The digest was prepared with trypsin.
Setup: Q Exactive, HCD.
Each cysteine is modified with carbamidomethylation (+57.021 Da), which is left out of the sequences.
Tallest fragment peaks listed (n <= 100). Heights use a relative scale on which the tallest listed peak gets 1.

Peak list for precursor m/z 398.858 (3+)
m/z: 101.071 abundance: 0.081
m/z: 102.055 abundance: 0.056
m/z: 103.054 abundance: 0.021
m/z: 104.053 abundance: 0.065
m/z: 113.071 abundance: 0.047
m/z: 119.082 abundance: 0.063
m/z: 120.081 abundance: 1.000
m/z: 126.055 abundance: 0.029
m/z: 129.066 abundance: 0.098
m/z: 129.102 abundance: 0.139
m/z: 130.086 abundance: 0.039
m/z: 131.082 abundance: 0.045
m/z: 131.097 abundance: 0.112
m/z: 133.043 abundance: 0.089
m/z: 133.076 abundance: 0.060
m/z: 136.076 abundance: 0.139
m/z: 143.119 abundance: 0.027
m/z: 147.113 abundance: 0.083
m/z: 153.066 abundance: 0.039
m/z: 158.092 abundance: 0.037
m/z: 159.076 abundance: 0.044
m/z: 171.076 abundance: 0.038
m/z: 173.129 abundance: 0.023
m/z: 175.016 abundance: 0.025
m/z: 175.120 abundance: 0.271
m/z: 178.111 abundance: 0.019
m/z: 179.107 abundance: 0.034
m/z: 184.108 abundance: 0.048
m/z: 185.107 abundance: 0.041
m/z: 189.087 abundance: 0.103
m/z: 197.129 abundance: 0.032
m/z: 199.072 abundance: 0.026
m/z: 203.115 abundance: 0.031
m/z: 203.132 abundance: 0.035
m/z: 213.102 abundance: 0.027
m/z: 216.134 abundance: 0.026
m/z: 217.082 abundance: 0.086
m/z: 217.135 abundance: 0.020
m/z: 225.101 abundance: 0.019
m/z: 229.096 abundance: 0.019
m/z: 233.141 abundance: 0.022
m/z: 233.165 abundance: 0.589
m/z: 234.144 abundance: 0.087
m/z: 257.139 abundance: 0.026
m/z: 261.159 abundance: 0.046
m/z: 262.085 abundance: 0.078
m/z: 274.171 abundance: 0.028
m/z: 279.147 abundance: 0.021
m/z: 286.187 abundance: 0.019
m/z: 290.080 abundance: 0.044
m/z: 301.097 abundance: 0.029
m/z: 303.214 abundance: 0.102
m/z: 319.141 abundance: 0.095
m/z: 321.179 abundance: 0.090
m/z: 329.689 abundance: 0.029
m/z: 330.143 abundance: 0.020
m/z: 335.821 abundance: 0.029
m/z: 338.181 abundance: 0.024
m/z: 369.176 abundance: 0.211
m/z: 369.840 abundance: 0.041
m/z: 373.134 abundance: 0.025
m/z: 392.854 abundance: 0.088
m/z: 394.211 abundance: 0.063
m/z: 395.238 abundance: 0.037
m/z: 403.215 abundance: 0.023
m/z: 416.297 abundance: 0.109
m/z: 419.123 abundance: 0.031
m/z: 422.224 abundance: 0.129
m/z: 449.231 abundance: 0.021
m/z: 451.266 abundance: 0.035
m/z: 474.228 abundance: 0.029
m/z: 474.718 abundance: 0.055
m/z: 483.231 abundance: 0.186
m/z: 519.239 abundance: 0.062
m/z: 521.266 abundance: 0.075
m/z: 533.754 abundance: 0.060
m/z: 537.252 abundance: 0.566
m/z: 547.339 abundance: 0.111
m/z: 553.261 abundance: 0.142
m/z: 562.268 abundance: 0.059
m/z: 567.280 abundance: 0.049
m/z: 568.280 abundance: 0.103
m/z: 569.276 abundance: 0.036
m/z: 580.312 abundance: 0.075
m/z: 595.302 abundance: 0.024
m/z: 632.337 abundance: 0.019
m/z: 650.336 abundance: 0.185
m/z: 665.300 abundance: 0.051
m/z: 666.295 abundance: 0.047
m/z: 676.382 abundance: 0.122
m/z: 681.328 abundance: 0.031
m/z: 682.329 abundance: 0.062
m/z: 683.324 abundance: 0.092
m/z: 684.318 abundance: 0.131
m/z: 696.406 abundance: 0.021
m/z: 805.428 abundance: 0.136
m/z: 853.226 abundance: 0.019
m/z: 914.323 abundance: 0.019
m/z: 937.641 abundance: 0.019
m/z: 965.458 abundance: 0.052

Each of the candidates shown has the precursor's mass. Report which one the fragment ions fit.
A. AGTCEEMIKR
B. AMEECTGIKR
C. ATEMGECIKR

Answer A: AGTCEEMIKR.

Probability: 99%
Fragment matches:
y1 175.12
y2 303.21
y3 416.30
y4 547.34
y4++ 274.17
y5 676.38
y6 805.43
y6++ 403.22
y7 965.46
y7++ 483.23
y8++ 533.75
y9++ 562.27
b2 129.07
y1-NH3 158.09
y2-NH3 286.19
y5-H2O++ 329.69
y6-H2O++ 394.21
y7-H2O++ 474.23
y7-NH3++ 474.72
y9-H2O++ 553.26
a2 101.07
precursor-H2O+++ 392.85
int(CEE) 419.12
immonium E 102.06
immonium M 104.05
immonium C(cam) 133.04